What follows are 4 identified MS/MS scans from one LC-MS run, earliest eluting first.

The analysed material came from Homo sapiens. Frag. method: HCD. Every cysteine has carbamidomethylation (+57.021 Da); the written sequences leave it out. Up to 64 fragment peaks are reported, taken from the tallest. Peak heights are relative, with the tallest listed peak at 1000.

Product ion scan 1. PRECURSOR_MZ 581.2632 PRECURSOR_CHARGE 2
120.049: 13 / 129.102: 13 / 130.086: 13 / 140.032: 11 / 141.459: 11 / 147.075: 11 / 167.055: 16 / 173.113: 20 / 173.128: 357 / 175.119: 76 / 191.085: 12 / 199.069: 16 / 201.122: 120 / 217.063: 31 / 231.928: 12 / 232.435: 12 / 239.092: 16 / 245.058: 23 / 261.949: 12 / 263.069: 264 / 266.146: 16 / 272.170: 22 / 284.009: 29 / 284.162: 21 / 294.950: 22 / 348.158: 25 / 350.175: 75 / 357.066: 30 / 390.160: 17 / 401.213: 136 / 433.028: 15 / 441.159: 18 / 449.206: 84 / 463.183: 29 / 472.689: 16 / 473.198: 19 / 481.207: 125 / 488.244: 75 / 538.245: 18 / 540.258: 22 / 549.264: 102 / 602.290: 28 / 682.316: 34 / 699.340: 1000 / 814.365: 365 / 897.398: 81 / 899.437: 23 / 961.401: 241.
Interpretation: SLM[+15.9949]DPNSPER, probability 99%
Modifications: oxidation on M3
Molecular formula: C46H76N14O19S
Calculated mass: 1160.5132 Da
Protein: Golgi to ER traffic protein 4 homolog (GET4, Q7L5D6)
Taxon: Homo sapiens
Order not shown by the fragments: S1-L2, P8-E9
Matched peaks: 173.13 is a2 | 175.12 is y1 | 201.12 is b2 | 263.07 is int M[+15.9949]D | 284.16 is b3-CH4SO | 348.16 is b3 | 350.18 is y6++ | 401.21 is y3 | 449.21 is y8-CH4SO++ | 463.18 is b4 | 472.69 is y8-NH3++ | 481.21 is y8++ | 488.24 is y4 | 549.26 is p-CH4SO++ | 602.29 is y5 | 682.32 is y6-NH3 | 699.34 is y6 | 814.37 is y7 | 897.40 is y8-CH4SO | 961.40 is y8

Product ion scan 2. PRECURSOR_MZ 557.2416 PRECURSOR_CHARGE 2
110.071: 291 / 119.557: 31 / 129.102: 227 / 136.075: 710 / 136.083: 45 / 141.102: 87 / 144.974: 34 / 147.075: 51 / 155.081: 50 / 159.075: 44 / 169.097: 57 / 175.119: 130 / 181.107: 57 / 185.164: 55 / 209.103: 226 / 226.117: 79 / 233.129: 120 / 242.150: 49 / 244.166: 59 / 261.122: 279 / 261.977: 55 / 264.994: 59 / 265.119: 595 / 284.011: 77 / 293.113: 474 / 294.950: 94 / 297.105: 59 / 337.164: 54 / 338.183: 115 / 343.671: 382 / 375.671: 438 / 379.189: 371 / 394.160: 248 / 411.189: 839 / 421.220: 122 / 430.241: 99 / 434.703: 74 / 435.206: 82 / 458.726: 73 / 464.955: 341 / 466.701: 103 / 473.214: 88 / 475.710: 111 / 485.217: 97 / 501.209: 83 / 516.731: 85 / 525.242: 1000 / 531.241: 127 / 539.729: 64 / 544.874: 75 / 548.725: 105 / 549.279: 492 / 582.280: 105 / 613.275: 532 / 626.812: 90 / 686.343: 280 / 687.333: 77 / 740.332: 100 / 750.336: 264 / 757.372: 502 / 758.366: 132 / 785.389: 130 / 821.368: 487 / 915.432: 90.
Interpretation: YEAHQM[+15.9949]YR, probability 99%
Modifications: oxidation on M6
Molecular formula: C48H68N14O15S
Calculated mass: 1112.4709 Da
Protein: Golgi to ER traffic protein 4 homolog (GET4, Q7L5D6)
Taxon: Homo sapiens
Order not shown by the fragments: none
Matched peaks: 110.07 is immonium H | 136.08 is immonium Y | 175.12 is y1 | 181.11 is int AH-CO | 209.10 is int AH | 265.12 is a2 | 293.11 is b2 | 337.16 is int AHQ | 338.18 is y2 | 343.67 is y5-CH4SO++ | 375.67 is y5++ | 379.19 is y6-CH4SO++ | 411.19 is y6++ | 421.22 is y3-CH4SO | 466.70 is y7-H2O++ | 473.21 is a4 | 475.71 is y7++ | 485.22 is y3 | 501.21 is b4 | 525.24 is p-CH4SO++ | 548.73 is p-NH3++ | 549.28 is y4-CH4SO | 613.28 is y4 | 750.34 is y5 | 757.37 is y6-CH4SO | 821.37 is y6

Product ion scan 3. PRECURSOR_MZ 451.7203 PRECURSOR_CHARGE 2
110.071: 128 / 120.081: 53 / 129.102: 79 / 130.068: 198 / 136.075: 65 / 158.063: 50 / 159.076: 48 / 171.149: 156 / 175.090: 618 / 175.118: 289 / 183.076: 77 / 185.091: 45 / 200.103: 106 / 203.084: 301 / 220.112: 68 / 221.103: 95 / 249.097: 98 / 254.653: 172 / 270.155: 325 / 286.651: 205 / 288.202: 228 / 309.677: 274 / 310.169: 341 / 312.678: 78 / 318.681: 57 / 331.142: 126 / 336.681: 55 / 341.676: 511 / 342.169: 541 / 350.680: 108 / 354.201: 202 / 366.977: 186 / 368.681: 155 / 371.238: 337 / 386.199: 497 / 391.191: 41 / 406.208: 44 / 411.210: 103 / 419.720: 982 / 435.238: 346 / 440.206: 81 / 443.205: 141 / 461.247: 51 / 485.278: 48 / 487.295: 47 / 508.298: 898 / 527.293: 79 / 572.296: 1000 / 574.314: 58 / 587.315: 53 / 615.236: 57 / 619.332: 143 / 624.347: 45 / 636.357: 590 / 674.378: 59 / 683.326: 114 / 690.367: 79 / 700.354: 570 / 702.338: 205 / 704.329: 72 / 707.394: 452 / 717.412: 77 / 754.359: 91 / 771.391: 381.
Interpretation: MAQHM[+15.9949]IR, probability 99%
Modifications: oxidation on M5
Molecular formula: C36H63N13O10S2
Calculated mass: 901.4262 Da
Protein: Large proline-rich protein BAG6 (BAG6, P46379)
Taxon: Homo sapiens
Order not shown by the fragments: none
Matched peaks: 110.07 is immonium H | 175.09 is a2 | 175.12 is y1 | 200.10 is int AQ | 203.08 is b2 | 254.65 is y4-CH4SO++ | 286.65 is y4++ | 288.20 is y2 | 318.68 is y5-CH4SO++ | 331.14 is b3 | 342.17 is y5-NH3++ | 350.68 is y5++ | 354.20 is y6-CH4SO++ | 371.24 is y3-CH4SO | 386.20 is y6++ | 419.72 is p-CH4SO++ | 435.24 is y3 | 443.21 is p-NH3++ | 508.30 is y4-CH4SO | 572.30 is y4 | 615.24 is b5 | 636.36 is y5-CH4SO | 683.33 is y5-NH3 | 700.35 is y5 | 707.39 is y6-CH4SO | 754.36 is y6-NH3 | 771.39 is y6

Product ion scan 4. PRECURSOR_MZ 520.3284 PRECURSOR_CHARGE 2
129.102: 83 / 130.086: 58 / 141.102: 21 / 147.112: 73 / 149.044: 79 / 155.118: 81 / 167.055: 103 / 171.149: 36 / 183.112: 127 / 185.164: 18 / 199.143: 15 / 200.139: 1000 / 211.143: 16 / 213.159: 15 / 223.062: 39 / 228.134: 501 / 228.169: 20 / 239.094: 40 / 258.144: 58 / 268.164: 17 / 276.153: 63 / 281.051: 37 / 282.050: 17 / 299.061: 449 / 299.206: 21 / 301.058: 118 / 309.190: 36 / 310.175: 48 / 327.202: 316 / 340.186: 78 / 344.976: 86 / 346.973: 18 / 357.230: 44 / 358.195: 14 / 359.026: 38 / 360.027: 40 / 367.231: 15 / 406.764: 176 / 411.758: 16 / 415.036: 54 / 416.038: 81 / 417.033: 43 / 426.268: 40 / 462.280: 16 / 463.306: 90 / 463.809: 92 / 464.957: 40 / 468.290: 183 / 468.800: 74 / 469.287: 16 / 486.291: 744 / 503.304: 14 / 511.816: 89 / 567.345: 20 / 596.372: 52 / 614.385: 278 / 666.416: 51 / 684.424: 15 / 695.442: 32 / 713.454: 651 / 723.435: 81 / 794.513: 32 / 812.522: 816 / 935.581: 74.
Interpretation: NLVVKPLEK, probability 99%
Modifications: none
Molecular formula: C48H86N12O13
Calculated mass: 1038.6437 Da
Protein: Ubiquitin-like protein 4A (UBL4A, P11441)
Taxon: Homo sapiens
Order not shown by the fragments: P6-L7
Matched peaks: 129.10 is y1-H2O | 130.09 is y1-NH3 | 147.11 is y1 | 171.15 is int VV-CO | 185.16 is int LV-CO | 199.14 is int VV | 200.14 is a2 | 211.14 is int PL | 213.16 is int LV | 228.13 is b2 | 228.17 is int VK | 258.14 is y2-H2O | 276.15 is y2 | 299.21 is a3 | 309.19 is b3-H2O | 310.18 is b3-NH3 | 327.20 is b3 | 340.19 is int PLE | 357.23 is y6++ | 406.76 is y7++ | 426.27 is b4 | 463.31 is y8++ | 463.81 is y8++ 13C | 486.29 is y4 | 511.82 is p-NH3++ | 596.37 is y5-H2O | 614.39 is y5 | 695.44 is y6-H2O | 713.45 is y6 | 794.51 is y7-H2O | 812.52 is y7